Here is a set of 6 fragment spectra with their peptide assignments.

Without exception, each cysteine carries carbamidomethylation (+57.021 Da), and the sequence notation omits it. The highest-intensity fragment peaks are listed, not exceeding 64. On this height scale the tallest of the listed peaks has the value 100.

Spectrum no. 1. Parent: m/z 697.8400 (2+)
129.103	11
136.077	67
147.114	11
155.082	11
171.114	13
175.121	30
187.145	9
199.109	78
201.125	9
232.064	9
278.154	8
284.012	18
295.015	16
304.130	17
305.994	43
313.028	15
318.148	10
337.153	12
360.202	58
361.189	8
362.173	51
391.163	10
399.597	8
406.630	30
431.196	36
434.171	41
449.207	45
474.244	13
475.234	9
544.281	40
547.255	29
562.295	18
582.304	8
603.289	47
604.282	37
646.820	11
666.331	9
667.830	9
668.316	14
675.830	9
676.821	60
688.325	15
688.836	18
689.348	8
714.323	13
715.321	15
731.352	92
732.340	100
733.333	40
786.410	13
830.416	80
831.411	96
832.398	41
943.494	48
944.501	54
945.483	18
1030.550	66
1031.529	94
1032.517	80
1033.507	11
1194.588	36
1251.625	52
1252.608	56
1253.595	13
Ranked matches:
  [Carbamyl]-TGYSLVQENGQR (99%)
Assignments: 136.077 = imm. Y; 175.121 = y1+; 337.153 = a3+; 360.202 = y3+; 434.171 = b4-H2O+; 474.244 = y4+; 547.255 = b5-H2O+; 603.289 = y5+; 688.836 = p-H2O++; 714.323 = y6-NH3+; 731.352 = y6+; 830.416 = y7+; 943.494 = y8+; 944.501 = y8+ 13C; 1030.550 = y9+

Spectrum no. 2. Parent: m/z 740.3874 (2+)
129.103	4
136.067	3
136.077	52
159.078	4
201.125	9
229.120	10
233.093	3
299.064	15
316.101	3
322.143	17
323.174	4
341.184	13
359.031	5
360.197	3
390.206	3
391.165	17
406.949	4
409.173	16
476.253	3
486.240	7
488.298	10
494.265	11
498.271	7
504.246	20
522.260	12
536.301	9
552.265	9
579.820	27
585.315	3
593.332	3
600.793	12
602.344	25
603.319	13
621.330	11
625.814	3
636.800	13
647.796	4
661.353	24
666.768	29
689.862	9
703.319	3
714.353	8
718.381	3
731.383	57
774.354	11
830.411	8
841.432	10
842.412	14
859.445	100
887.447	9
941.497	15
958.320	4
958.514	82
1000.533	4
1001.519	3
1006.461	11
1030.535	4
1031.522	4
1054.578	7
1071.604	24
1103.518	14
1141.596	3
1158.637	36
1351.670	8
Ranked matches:
  TGYSLVQENGQRK (99%)
Assignments: 129.103 = y1-H2O+; 136.077 = imm. Y; 159.078 = b2+; 201.125 = SL internal; 322.143 = b3+; 391.165 = b4-H2O+; 409.173 = b4+; 488.298 = y4+; 494.265 = a5+; 504.246 = b5-H2O+; 522.260 = b5+; 536.301 = y9++; 579.820 = y10++; 585.315 = y5-NH3+; 593.332 = a6+; 602.344 = y5+; 603.319 = b6-H2O+; 621.330 = b6+; 661.353 = y11++; 689.862 = y12++; 714.353 = y6-NH3+; 731.383 = y6+; 841.432 = y7-H2O+; 842.412 = y7-NH3+; 859.445 = y7+; 941.497 = y8-NH3+; 958.514 = y8+; 1054.578 = y9-NH3+; 1071.604 = y9+; 1141.596 = y10-NH3+; 1158.637 = y10+

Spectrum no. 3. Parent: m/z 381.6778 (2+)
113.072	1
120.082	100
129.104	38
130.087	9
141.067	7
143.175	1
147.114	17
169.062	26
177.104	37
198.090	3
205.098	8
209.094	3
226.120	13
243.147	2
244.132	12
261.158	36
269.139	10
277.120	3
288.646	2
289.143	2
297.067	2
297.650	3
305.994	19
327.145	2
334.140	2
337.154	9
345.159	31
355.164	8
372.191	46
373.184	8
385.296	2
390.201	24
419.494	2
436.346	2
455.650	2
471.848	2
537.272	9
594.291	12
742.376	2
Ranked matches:
  [Gln->pyro-Glu]-QGGFENK (99%)
Assignments: 120.082 = imm. F; 129.104 = y1-H2O+; 130.087 = y1-NH3+; 141.067 = a2+; 147.114 = y1+; 169.062 = b2+; 177.104 = GF-CO internal; 198.090 = a3+; 205.098 = GF internal; 243.147 = y2-H2O+; 244.132 = y2-NH3+; 261.158 = y2+; 269.139 = y4++; 277.120 = FE internal; 288.646 = y5-H2O++; 297.650 = y5++; 334.140 = GFE internal; 372.191 = y3-H2O+; 390.201 = y3+; 537.272 = y4+; 594.291 = y5+

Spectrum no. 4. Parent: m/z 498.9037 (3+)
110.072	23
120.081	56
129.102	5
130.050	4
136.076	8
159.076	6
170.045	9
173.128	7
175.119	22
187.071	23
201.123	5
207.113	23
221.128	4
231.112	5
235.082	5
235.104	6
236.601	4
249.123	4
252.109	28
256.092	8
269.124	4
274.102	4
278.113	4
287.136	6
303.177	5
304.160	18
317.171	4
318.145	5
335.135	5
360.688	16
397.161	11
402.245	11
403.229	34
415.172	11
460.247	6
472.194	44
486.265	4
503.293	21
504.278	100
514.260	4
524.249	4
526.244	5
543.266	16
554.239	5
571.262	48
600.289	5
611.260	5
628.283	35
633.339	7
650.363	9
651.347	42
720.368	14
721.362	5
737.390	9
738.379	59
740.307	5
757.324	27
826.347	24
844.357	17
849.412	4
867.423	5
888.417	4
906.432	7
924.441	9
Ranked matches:
  HNYGVGESFTVQ[Deamidated]R (99%)
Assignments: 110.072 = imm. H; 120.081 = imm. F; 136.076 = imm. Y; 159.076 = GE-CO internal; 173.128 = TV-CO internal; 175.119 = y1+; 187.071 = GE internal; 201.123 = TV internal; 221.128 = FT-CO internal; 231.112 = FT-H2O internal; 235.082 = b2-NH3+; 236.601 = b4++; 249.123 = FT internal; 252.109 = b2+; 256.092 = GES-H2O internal; 274.102 = GES internal; 278.113 = NY internal; 287.136 = y2-NH3+; 304.160 = y2+; 317.171 = y5-H2O++; 335.135 = NYG internal; 360.688 = y6-H2O++; 397.161 = b3-H2O+; 403.229 = y3+; 415.172 = b3+; 472.194 = b4+; 486.265 = y4-H2O+; 504.278 = y4+; 543.266 = a5+; 554.239 = b5-NH3+; 571.262 = b5+; 600.289 = a6+; 611.260 = b6-NH3+; 628.283 = b6+; 633.339 = y5-H2O+; 651.347 = y5+; 720.368 = y6-H2O+; 738.379 = y6+; 757.324 = b7+; 826.347 = b8-H2O+; 844.357 = b8+; 849.412 = y7-H2O+; 867.423 = y7+; 906.432 = y8-H2O+; 924.441 = y8+

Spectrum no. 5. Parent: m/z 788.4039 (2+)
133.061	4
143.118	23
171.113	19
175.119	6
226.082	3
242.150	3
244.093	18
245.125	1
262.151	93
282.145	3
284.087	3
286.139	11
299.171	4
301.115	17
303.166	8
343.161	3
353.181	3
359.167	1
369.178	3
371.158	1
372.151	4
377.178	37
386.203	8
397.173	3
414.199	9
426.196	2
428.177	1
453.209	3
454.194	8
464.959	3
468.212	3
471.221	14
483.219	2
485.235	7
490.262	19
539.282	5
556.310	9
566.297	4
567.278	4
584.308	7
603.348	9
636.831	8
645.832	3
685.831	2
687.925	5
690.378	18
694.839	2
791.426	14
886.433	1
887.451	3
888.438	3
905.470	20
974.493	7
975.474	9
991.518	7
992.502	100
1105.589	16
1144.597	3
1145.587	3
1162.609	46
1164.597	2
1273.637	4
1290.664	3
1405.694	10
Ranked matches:
  AVDQGISNTSLLN[Deamidated]SR (99%)
Assignments: 143.118 = a2+; 171.113 = b2+; 175.119 = y1+; 244.093 = DQ internal; 245.125 = y2-NH3+; 262.151 = y2+; 286.139 = b3+; 299.171 = QGI internal; 301.115 = DQG internal; 343.161 = VDQ internal; 359.167 = y3-H2O+; 377.178 = y3+; 386.203 = a4+; 397.173 = b4-NH3+; 414.199 = b4+; 453.209 = b5-H2O+; 454.194 = b5-NH3+; 471.221 = b5+; 490.262 = y4+; 556.310 = a6+; 566.297 = b6-H2O+; 567.278 = b6-NH3+; 584.308 = b6+; 603.348 = y5+; 636.831 = y12-H2O++; 645.832 = y12++; 690.378 = y6+; 694.839 = y13-NH3++; 791.426 = y7+; 886.433 = b9+; 887.451 = y8-H2O+; 888.438 = y8-NH3+; 905.470 = y8+; 974.493 = y9-H2O+; 975.474 = y9-NH3+; 992.502 = y9+; 1105.589 = y10+; 1144.597 = y11-H2O+; 1145.587 = y11-NH3+; 1162.609 = y11+; 1273.637 = y12-NH3+; 1290.664 = y12+; 1405.694 = y13+

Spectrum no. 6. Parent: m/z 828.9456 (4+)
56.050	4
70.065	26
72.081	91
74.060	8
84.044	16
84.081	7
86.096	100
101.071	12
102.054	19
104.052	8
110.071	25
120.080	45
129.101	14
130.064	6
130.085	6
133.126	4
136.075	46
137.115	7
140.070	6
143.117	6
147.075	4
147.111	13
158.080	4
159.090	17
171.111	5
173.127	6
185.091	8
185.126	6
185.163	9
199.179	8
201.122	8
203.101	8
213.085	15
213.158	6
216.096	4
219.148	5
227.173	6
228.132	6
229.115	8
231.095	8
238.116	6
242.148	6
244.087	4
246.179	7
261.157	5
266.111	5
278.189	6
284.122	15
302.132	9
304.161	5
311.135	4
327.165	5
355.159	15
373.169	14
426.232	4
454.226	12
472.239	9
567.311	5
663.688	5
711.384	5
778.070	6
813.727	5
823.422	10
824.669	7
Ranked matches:
  ETAAVIFLHGLGDTGHSWADALSTIRLPHVK (90%)
Assignments: 70.065 = imm. P; 72.081 = imm. V; 74.060 = y1++; 84.044 = imm. E-H2O; 84.081 = imm. K-NH3; 86.096 = imm. L/I; 102.054 = a1+; 110.071 = imm. H; 120.080 = imm. F; 129.101 = y1-H2O+; 130.085 = y1-NH3+; 143.117 = AV-CO internal; 147.111 = y1+; 159.090 = imm. W; 171.111 = AV internal; 173.127 = LS-CO internal; 185.126 = AL internal; 185.163 = VI-CO internal; 201.122 = LS internal; 203.101 = a2+; 213.085 = b2-H2O+; 213.158 = VI internal; 228.132 = GLG internal; 231.095 = b2+; 242.148 = AAV internal; 246.179 = y2+; 261.157 = IF internal; 284.122 = b3-H2O+; 302.132 = b3+; 355.159 = b4-H2O+; 373.169 = b4+; 454.226 = b5-H2O+; 472.239 = b5+; 567.311 = b6-H2O+; 663.688 = y18+++; 823.422 = y23+++; 824.669 = p-NH3++++

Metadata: The sample is from Homo sapiens. Digestion enzyme: trypsin. Precursors were fragmented using HCD.